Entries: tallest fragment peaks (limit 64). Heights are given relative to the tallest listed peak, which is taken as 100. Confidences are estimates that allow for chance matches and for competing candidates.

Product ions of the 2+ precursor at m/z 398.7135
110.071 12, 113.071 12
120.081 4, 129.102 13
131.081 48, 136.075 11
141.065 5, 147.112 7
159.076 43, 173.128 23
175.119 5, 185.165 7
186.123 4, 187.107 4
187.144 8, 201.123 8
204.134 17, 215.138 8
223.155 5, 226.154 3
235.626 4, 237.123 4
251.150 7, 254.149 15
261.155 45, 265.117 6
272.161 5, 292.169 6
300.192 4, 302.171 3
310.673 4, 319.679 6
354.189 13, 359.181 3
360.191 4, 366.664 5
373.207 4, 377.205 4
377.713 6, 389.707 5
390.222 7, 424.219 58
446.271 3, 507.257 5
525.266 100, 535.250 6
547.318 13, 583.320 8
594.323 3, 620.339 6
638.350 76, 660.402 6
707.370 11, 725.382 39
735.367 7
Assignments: y1 at 147.11, y2 at 204.13, y3 at 261.16, y4 at 424.22, y5 at 525.27, y6 at 638.35, y6(2+) at 319.68, y7 at 725.38, b2 at 159.08, b3 at 272.16, b4 at 373.21, y1-H2O at 129.10, y2-H2O at 186.12, y2-NH3 at 187.11, y5-H2O at 507.26, y6-H2O at 620.34, y6-H2O(2+) at 310.67, y7-H2O at 707.37, y7-H2O(2+) at 354.19, b2-H2O at 141.07, b3-H2O at 254.15, a2 at 131.08, parent-H2O(2+) at 389.71, int SL-CO at 173.13, int LT-CO at 187.14, int SL at 201.12, int LT at 215.14, int TY-CO at 237.12, int TY at 265.12, int SLT at 302.17, Imm-Y at 136.08
Call: ASLTYGGK 99%
Molecular formula: C35H57N9O12 | Backbone bonds with an ion: 7 of 7 | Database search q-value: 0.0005 | Measured neutral mass: 795.412 Da

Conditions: Conditions of this sample: material: biological traces on historical clothing; extract: SDS-PAGE single band, trypsin digest. Proteins were digested with trypsin. The peptides were measured on Orbitrap Astral.